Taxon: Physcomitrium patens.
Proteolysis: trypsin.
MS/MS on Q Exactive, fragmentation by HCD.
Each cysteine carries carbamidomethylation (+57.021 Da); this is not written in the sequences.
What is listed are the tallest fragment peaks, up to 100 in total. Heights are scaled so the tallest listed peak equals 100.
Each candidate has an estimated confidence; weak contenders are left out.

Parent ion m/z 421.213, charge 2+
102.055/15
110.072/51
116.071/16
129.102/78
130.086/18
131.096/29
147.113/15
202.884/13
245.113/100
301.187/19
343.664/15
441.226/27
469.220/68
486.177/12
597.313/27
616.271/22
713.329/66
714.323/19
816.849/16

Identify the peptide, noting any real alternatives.
KPSFHPE
Confidence: 95%

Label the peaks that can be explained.
245.113 is y2, 469.220 is int PSFH, 713.329 is y6, 110.072 is imm. H, 597.313 is b5, 616.271 is y5, 102.055 is imm. E

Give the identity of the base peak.
The identity of the m/z 245.113 peak is y2: the last 2 residues (PE), charge 1+.

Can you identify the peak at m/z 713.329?
m/z 713.329: y6, the last 6 residues (PSFHPE), charge 1+.

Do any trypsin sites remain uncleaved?
None present.